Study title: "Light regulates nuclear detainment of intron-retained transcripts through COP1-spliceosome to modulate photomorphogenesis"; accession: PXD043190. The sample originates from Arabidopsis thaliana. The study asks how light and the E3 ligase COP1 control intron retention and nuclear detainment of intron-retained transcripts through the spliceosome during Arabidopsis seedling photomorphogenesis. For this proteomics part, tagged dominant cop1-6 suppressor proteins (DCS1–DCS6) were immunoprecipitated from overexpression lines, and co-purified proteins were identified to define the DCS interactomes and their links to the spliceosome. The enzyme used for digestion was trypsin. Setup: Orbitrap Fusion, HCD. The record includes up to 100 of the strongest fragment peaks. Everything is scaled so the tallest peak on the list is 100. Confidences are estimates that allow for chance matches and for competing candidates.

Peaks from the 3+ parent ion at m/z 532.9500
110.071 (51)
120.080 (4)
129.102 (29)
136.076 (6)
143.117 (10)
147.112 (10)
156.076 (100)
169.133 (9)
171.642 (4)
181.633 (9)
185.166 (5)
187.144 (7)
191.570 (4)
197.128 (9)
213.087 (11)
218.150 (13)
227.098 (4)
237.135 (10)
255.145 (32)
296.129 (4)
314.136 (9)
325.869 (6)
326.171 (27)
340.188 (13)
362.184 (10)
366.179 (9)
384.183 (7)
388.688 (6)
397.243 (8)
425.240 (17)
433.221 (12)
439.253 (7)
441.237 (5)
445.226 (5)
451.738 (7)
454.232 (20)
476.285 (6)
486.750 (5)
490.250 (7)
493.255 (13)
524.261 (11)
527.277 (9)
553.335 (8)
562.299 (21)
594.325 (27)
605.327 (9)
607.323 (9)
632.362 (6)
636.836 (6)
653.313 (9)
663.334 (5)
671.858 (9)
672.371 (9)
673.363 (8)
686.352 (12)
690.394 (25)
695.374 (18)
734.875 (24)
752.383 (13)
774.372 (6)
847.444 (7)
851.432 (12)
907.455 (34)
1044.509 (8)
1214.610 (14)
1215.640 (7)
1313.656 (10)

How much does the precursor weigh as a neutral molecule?
1595.828 Da; that is (m/z − 1.00728) times 3.

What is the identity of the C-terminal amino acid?
Histidine (H).

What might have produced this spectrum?
KPVEVHPDTPLEVH
Confidence: 0.99

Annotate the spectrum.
{"Imm-H": 110.071, "y1": 156.076, "int. PV-28": 169.133, "int. PV": 197.128, "int. PD": 213.087, "y2-18": 237.135, "y2": 255.145, "int. PDT": 314.136, "int. PVE": 326.171, "int. PLE": 340.188, "y3-18": 366.179, "y3": 384.183, "int. PVEV": 425.240, "int. PLEV": 439.253, "int. TPLE": 441.237, "y8-18^2+": 445.226, "b8^2+": 451.738, "y8^2+": 454.232, "y13^3+": 490.250, "b9-18^2+": 493.255, "parent-17^3+": 527.277, "b5": 553.335, "int. PVEVH": 562.299, "y5": 594.325, "b11^2+": 607.323, "int. PDTPLE": 653.313, "b12-17^2+": 663.334, "b12^2+": 671.858, "b6-17": 673.363, "y12^2+": 686.352, "b6": 690.394, "y6": 695.374, "y13^2+": 734.875, "y8": 907.455, "y9": 1044.509}